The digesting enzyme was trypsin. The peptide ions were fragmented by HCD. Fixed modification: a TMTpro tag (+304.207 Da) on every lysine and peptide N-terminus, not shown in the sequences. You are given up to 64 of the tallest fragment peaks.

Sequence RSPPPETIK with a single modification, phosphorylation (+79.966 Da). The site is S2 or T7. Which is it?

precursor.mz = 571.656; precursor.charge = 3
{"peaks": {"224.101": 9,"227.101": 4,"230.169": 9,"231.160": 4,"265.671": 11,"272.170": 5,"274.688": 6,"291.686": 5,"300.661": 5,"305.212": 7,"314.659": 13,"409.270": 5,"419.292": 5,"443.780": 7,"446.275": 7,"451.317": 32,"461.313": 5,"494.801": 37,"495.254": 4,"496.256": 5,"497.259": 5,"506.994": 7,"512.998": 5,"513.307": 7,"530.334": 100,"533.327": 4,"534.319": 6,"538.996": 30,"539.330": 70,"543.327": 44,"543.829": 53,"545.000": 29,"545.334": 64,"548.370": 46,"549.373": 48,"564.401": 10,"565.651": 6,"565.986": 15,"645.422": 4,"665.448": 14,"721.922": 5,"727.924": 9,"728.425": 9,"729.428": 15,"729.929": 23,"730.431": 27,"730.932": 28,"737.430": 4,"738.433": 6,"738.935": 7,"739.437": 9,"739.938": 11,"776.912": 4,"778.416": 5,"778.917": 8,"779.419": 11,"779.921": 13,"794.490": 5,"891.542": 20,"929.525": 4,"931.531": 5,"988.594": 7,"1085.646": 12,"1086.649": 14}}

The site that agrees with y6++ at 494.801, y7++ at 543.327 and y5+ at 891.542 is S2 and not T7. It sits on S2: RS[Phospho]PPPETIK.

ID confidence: confident, 99%
Fragment matches: b1++ at 231.160 | b2-H3PO4++ at 265.671 | cleaved tag at 305.212 | b2++ at 314.659 | y5++ at 446.275 | y1+ at 451.317 | b1+ at 461.313 | y6++ at 494.801 | b2-H3PO4+ at 530.334 | y7-H2O++ at 534.319 | precursor-H3PO4+++ at 538.996 | y7++ at 543.327 | y7++ isotope at 543.829 | y2+ at 564.401 | precursor-H2O+++ at 565.651 | y3+ at 665.448 | y4+ at 794.490 | y5+ at 891.542 | y6+ at 988.594 | y7+ at 1085.646 | y7+ isotope at 1086.649